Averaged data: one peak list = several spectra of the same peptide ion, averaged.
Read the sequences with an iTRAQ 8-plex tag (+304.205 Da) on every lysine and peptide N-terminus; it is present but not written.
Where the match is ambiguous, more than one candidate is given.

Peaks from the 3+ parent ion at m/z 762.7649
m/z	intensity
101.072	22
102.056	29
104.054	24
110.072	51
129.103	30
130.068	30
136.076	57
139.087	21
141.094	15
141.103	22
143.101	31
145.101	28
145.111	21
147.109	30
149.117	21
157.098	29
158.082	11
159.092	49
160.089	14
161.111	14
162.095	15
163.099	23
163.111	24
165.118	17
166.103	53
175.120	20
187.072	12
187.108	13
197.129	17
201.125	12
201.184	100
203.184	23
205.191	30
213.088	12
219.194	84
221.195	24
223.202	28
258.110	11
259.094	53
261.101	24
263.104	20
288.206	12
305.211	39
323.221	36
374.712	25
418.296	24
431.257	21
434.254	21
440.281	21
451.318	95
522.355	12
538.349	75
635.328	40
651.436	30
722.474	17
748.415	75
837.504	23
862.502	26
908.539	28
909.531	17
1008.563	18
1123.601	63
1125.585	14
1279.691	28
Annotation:
y1 +K: 451.318
y2 +S: 538.349
y3 +L: 651.436
y4 +A: 722.474
y5 +D: 837.504
y6 +A: 908.539
b1 +E: 434.254
b3 +SN: 635.328
b4 +L: 748.415
b6 +LF: 1008.563
b7 +D: 1123.601
b9 +VG: 1279.691
internal ADA: 258.110
E immonium: 102.056
cleaved tag: 305.211
y6 M+1: 909.531
Potential peptides: {"ESNLLFDVGVADALSK": "99%"}
Modifications: only the fixed ones
Molecular formula: C88[13C]14H168N24[15N]2O32
Calculated monoisotopic mass: 2285.2728 Da
From protein: Transcriptional activator protein NhaR (nhaR, P0A9G2)
Location: 92-107
Species: Escherichia coli

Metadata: Sample from Escherichia coli. How were the ions fragmented? By HCD.